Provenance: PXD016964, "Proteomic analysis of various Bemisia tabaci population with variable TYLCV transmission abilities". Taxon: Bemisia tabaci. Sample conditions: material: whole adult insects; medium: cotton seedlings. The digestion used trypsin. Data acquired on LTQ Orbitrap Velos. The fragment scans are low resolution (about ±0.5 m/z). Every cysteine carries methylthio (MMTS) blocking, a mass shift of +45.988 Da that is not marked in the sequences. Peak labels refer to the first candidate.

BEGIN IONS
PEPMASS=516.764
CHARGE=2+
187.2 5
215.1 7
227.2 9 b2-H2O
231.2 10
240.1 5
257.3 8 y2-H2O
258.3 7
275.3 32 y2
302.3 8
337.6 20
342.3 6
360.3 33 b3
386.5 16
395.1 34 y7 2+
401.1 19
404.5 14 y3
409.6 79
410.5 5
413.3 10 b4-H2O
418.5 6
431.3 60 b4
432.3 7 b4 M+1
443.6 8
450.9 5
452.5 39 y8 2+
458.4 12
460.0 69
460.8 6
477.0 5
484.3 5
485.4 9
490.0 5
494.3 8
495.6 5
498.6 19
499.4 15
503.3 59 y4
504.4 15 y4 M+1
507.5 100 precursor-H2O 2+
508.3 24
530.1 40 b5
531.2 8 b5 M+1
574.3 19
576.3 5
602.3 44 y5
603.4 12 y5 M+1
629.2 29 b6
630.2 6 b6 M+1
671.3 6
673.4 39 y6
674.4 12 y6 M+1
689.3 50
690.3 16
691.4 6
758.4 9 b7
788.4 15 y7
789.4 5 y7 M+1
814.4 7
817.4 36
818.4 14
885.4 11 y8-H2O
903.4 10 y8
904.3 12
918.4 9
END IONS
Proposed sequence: (+42.01)-SDDAVVEKK
P(correct): 99%
Runners-up: none close
Modifications: acetylation on the N-terminus | Formula: C43H73N11O18 | Monoisotopic mass: 1031.5135 Da | Bond coverage: 7 of 8 | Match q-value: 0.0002 | Source protein: Uncharacterized protein (BEMITA_LOCUS6750, A0A9P0ACB9) | Protein positions: 2-10 | Taxon: Bemisia tabaci